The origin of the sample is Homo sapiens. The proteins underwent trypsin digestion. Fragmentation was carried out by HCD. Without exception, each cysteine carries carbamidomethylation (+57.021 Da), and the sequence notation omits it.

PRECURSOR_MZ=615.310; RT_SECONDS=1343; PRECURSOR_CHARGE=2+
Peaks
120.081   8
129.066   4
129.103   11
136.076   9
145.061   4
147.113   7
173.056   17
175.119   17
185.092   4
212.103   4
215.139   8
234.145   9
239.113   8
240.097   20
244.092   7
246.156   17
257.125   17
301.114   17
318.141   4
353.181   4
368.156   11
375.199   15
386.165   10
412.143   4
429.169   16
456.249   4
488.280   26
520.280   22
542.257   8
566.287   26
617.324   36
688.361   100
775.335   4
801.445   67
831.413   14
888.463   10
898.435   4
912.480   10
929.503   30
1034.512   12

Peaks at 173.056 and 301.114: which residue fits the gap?
The peaks are 128.058 apart, matching glutamine (Q) with residue mass 128.059.

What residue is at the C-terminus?
R, arginine.

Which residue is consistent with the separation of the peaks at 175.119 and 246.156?
A residue mass of 71.037, that of alanine (A), matches the observed gap of 71.037.

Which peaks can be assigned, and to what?
175.119 y1 +R
246.156 y2 +A
375.199 y3 +E
488.280 y4 +I
617.324 y5 +E
688.361 y6 +A
801.445 y7 +L
929.503 y8 +Q
173.056 b1 +[+43.0058]-E
301.114 b2 +Q
429.169 b3 +Q
542.257 b4 +L
912.480 y8-NH3
456.249 y8-H2O++
520.280 y9-H2O++
412.143 b3-NH3
145.061 a1
257.125 internal QQ

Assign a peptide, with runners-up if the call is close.
1. [+43.0058]-EQQLAEIEAR	firm

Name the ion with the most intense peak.
The peak at m/z 688.361 is assigned to y6, which represents the last 6 residues (AEIEAR), charge 1+.